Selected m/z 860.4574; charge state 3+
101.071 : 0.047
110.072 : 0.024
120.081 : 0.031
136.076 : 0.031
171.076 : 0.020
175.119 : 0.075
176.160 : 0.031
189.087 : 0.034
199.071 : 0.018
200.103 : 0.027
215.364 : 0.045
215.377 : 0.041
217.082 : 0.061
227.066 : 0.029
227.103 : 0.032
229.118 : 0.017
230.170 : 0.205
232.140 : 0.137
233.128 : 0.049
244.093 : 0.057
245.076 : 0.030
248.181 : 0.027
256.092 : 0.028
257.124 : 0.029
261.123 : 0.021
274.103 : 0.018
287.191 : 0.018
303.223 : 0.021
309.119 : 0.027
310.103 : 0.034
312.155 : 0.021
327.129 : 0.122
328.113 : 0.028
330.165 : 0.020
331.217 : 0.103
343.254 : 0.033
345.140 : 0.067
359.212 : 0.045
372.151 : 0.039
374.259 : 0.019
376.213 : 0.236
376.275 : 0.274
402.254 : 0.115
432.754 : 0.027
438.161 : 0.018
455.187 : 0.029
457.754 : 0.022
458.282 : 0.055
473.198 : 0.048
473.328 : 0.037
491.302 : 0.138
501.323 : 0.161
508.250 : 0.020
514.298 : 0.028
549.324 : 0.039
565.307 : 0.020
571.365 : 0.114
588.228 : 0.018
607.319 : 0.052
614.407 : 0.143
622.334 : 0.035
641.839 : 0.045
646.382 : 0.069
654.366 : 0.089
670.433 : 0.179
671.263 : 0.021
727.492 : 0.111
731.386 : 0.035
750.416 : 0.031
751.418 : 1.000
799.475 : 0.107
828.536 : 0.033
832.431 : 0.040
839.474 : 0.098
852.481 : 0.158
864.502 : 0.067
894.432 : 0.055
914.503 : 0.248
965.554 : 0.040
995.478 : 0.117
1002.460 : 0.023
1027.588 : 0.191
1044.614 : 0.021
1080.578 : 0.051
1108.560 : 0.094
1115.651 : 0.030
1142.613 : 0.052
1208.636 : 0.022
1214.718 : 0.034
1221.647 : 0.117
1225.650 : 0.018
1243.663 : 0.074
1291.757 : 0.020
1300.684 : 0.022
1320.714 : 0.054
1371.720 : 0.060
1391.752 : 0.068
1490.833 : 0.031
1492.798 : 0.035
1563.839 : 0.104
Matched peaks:
101.071: imm. Q
136.076: imm. Y
189.087: int N[Deamidated]T-CO
199.071: int N[Deamidated]T-H2O
200.103: int AQ
217.082: int N[Deamidated]T
227.066: int ED-H2O
229.118: int VE
230.170: intact tag
233.128: int PY-CO
244.093: int QD
245.076: int ED
256.092: int N[Deamidated]TG-H2O
257.124: int GAQ
261.123: int PY
274.103: int N[Deamidated]TG
312.155: int LN[Deamidated]T-H2O
327.129: int QDT-H2O
330.165: int LN[Deamidated]T
331.217: a1
345.140: int QDT
359.212: b1
372.151: int GAQD
376.213: y4++
376.275: y1
432.754: y5++
458.282: b2
491.302: y2
571.365: b3
654.366: y3
670.433: b4
751.418: y4
799.475: b5
864.502: y5
914.503: b6
965.554: y6
1027.588: b7
1080.578: y7
1142.613: b8
1208.636: y8
1225.650: b9-H2O
1243.663: b9
1300.684: b10
1371.720: b11
Candidate: [TMT6plex]-EVLVEDLN[Deamidated]TGAQDTLPYDK[TMT6plex] - confident, 99%
Elemental formula: C108[13C]8H185N23[15N]2O40; Calculated monoisotopic mass: 2578.3420 Da; Precursor mass error: +3.3 ppm; Matched intensity: 59%; Backbone bonds with an ion: 18 of 18

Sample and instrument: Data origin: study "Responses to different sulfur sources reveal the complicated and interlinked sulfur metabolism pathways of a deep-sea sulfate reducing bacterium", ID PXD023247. The sample was obtained from Oceanidesulfovibrio marinus. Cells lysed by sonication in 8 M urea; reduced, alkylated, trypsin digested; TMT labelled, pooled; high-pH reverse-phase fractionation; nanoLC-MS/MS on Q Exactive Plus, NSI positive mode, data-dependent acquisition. Conditions of this sample: run type: fraction series; strain: CS1; material: cells. The protein sample was treated with trypsin for digestion. Acquired on Q Exactive Plus with HCD.